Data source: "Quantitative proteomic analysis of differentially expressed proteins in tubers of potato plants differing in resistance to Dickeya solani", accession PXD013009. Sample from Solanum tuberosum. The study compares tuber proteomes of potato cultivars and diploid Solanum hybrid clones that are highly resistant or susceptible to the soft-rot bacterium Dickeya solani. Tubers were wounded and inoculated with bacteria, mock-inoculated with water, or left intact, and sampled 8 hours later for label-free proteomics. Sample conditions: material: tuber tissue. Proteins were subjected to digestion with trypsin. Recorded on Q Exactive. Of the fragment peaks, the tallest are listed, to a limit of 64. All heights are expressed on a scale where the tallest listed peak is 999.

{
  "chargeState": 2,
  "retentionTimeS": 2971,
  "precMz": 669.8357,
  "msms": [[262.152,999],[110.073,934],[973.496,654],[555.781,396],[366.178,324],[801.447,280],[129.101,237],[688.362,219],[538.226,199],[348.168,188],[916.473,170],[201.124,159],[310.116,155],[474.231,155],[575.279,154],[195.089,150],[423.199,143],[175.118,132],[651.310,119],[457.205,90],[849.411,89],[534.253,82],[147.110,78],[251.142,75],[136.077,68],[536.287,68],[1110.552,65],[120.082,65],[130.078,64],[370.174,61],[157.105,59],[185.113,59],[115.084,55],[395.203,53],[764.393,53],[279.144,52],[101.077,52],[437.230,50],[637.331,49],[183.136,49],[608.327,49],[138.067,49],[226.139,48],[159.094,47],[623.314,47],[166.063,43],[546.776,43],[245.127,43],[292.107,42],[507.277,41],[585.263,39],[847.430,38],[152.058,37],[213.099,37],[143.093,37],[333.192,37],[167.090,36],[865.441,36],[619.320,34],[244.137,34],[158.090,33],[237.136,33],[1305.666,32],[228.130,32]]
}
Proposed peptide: DIHGDILTPDSR 0.99
Modifications: none
Elemental formula: C56H91N17O21
Calculated monoisotopic mass: 1337.6575 Da
Precursor error: -0.5 ppm
Intensity explained: 75%
Bonds covered: 9 of 11
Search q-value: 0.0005
Stretches of unproven order: D1-I2, P9-D10
Peak labels: 110.07 [Imm-H] | 175.12 [y1] | 195.09 [int HG] | 201.12 [a2] | 244.14 [y2-H2O] | 245.13 [y2-NH3] | 262.15 [y2] | 310.12 [int HGD] | 348.17 [b3-H2O] | 366.18 [b3] | 395.20 [a4] | 423.20 [b4] | 457.21 [y4-NH3] | 474.23 [y4] | 538.23 [b5] | 546.78 [y10-H2O++] | 555.78 [y10++] | 575.28 [y5] | 623.31 [a6] | 651.31 [b6] | 688.36 [y6] | 764.39 [b7] | 801.45 [y7] | 847.43 [b8-H2O] | 865.44 [b8] | 916.47 [y8] | 973.50 [y9] | 1110.55 [y10]